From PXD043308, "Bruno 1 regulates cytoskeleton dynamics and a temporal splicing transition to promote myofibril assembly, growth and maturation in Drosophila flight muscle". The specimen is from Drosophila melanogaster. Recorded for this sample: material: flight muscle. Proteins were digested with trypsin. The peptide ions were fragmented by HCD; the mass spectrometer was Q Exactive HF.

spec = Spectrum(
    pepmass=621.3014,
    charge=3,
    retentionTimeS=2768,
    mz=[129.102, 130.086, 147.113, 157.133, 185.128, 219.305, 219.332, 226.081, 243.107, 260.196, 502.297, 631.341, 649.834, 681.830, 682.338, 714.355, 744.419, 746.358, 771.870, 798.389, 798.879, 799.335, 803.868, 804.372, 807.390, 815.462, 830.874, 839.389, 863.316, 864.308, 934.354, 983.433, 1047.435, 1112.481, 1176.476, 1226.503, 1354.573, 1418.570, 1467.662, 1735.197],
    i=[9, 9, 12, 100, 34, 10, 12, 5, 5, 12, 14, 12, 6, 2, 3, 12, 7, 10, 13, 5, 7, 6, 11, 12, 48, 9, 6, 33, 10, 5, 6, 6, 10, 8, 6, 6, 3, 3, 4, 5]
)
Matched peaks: 147.113 is y1 | 260.196 is y2 | 502.297 is y4 | 631.341 is y5 | 744.419 is y6 | 815.462 is y7 | 681.830 is y11++ | 746.358 is y12++ | 803.868 is y13++ | 839.389 is y14++ | 185.128 is b2 | 1047.435 is b9 | 129.102 is y1-H2O | 130.086 is y1-NH3 | 649.834 is y11-CH4SO++ | 714.355 is y12-CH4SO++ | 771.870 is y13-CH4SO++ | 807.390 is y14-CH4SO++ | 830.874 is y14-NH3++ | 157.133 is a2 | 243.107 is NQ internal | 682.338 is y11++ M+1 | 804.372 is y13++ M+1
Suggested sequence: ALADEERM[Oxidation]DALENQLK
P(correct): 0.99
Modified residues: oxidation on M8
Elemental formula: C76H128N22O30S
Share of listed intensity explained: 78%
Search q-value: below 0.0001
Measured neutral mass: 1860.882 Da
Order taken from the database: A1-L2, E6-D9, N13-Q14